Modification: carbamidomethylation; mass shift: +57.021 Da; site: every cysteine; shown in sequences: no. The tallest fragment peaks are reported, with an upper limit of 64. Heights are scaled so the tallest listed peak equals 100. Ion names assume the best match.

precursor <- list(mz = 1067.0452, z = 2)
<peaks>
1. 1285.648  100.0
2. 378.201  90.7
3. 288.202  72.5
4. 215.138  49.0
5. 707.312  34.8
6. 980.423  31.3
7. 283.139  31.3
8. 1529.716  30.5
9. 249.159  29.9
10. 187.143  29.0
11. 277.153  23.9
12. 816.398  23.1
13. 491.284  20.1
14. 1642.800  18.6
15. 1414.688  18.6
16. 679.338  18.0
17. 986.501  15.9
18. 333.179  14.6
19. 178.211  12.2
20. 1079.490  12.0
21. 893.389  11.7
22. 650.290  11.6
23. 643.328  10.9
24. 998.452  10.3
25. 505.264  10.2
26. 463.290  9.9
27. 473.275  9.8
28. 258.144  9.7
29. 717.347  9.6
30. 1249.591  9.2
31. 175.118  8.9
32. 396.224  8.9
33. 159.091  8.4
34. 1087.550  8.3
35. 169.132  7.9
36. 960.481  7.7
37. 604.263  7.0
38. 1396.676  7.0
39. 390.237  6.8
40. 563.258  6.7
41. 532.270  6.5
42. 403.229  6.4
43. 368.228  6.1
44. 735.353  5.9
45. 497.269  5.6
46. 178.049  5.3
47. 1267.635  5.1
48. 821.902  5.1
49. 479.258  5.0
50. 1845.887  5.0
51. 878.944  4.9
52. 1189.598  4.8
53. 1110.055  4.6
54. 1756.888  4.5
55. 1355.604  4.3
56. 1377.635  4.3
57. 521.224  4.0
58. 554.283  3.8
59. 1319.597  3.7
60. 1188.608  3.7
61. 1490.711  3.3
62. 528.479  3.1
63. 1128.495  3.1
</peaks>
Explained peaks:
y1	175.118
y2	288.202
y3	403.229
y4	532.270
y5	679.338
y6	816.398
y8	986.501
y9	1087.550
y11	1285.648
y11^2+	643.328
y12	1414.688
y13	1529.716
y14	1642.800
y14^2+	821.902
b2	215.138
b3	378.201
b4	491.284
b16	1845.887
y11-H2O	1267.635
y12-H2O	1396.676
b4-H2O	473.275
a2	187.143
a4	463.290
int. IY-CO	249.159
int. IY	277.153
int. IYI	390.237
int. YILD	505.264
Sequence: TIYILDEPTTGLHFEDIR
Certainty: near certain, 99%
Elemental formula: C97H149N23O31; Mass error: -1.5 ppm; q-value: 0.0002; Protein: UvrABC system protein A (uvrA, A0QYW4); Protein positions: 862-879; Measured neutral mass: 2132.076 Da; Order not shown by the fragments: T1-I2, P8-T9, G11-L12

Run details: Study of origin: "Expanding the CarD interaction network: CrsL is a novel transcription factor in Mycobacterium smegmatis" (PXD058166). Source organism: Mycolicibacterium smegmatis. Recorded for this sample: material: cells; genotype: CarD-FLAG; treatment: anhydrotetracycline induction; dose: 1 ng/mL anhydrotetracycline; time: exponential phase (6 h); medium: Middlebrook 7H9 with 0.2% glycerol and 0.05% Tween 80; extract: anti-FLAG immunoprecipitation eluate. Digestion: trypsin. Mass spectrometer: Orbitrap Fusion Lumos. Fragmentation method: HCD.